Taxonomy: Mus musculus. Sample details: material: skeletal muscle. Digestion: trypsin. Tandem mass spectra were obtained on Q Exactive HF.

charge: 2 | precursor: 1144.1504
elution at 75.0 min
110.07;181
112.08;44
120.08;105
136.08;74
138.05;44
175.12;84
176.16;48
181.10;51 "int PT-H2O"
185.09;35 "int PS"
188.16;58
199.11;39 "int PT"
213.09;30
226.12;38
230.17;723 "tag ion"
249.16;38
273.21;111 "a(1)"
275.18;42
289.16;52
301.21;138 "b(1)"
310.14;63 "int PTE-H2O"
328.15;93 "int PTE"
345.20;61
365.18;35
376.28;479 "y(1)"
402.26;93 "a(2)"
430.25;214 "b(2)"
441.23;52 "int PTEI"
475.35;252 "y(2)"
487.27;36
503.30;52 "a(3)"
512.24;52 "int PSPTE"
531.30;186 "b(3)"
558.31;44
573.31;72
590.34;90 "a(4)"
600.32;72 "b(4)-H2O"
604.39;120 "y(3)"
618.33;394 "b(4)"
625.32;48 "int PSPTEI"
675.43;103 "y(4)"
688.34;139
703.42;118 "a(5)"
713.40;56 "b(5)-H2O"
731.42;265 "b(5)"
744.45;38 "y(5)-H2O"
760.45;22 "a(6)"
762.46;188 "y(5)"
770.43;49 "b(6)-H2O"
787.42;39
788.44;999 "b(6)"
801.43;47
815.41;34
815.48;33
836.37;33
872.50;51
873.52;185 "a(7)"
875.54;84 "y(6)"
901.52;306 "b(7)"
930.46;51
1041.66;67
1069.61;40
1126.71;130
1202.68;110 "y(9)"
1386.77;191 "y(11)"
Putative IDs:
- [TMT6plex]-AETSLGIPSPTEISAEVK[TMT6plex] - 99%
Modifications: a TMT 6/10/11-plex tag on the N-terminus and a TMT 6/10/11-plex tag on K18
Theoretical neutral mass: 2286.2724 Da
Error: +6.0 ppm
Share of listed intensity explained: 78%
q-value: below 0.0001
Source protein: Protein FAM114A2 (Fam114a2, Q8VE88)
Order not fixed by the main ion series: P8-S9, P10-E12